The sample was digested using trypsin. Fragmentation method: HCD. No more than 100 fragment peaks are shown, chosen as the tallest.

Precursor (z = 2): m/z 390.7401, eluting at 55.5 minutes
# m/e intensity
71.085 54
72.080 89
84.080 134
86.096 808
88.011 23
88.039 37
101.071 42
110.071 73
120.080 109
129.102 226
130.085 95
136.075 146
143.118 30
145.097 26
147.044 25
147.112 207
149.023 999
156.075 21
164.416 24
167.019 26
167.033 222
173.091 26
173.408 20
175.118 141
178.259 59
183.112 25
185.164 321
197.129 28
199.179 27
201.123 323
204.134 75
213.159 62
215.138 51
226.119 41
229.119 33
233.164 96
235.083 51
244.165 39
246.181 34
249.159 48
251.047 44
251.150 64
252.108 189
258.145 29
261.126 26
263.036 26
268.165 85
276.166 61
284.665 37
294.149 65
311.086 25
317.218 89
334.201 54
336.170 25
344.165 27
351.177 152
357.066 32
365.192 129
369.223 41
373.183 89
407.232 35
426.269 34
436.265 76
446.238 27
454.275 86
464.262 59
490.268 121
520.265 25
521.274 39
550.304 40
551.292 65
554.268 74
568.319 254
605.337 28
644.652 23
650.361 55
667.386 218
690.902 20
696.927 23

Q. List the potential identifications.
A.
1) IVNHLGK: 0.99

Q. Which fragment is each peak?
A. 147.112 [y1+] | 204.134 [y2+] | 317.218 [y3+] | 454.275 [y4+] | 568.319 [y5+] | 284.665 [y5++] | 667.386 [y6+] | 334.201 [y6++] | 213.159 [b2+] | 464.262 [b4+] | 129.102 [y1-H2O+] | 130.085 [y1-NH3+] | 436.265 [y4-H2O+] | 551.292 [y5-NH3+] | 650.361 [y6-NH3+] | 185.164 [a2+] | 351.177 [internal VNH] | 365.192 [internal NHL] | 72.080 [immonium V] | 84.080 [immonium K-NH3] | 86.096 [immonium L/I] | 110.071 [immonium H]

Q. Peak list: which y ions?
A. y1, y2, y3, y4, y5 and y6.

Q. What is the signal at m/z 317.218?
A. You are looking at y3+ at m/z 317.218, which corresponds to the last 3 residues (LGK), charge 1+.

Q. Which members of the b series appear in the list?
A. b2 and b4.